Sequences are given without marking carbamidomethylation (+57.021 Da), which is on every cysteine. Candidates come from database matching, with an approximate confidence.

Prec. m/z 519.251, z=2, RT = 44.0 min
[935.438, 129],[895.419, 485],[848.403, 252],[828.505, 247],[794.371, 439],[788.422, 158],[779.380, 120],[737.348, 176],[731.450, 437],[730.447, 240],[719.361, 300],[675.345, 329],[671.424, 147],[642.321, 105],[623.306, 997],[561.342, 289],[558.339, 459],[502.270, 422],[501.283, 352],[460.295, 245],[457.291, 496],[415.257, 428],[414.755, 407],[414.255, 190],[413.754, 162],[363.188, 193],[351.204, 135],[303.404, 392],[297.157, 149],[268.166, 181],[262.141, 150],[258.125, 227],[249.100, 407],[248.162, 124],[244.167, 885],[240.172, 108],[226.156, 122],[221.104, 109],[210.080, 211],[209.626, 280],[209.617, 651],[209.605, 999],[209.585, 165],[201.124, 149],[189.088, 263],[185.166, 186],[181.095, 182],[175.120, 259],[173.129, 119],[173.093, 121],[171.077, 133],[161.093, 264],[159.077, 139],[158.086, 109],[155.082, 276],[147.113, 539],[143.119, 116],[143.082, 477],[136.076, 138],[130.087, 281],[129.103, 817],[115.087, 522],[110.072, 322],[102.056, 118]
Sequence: AATGNPYSEK
Probability: 0.99
Modifications: none
Calculated monoisotopic mass: 1036.4825 Da
Bond coverage: 6 of 9
Organism: Drosophila melanogaster
Peptide ends: one end was not made by the enzyme
Order not fixed by the main ion series: P6-Y7, S8-E9
Peak annotations:
147.11	y1
363.19	y3
623.31	y5
737.35	y6
794.37	y7
895.42	y8
143.08	b2
129.10	y1-H2O
130.09	y1-NH3
115.09	a2
102.06	imm(E)
136.08	imm(Y)

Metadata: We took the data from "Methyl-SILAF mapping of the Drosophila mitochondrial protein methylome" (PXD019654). organism=Drosophila melanogaster. Protease for the digest: trypsin. Fragmented using HCD.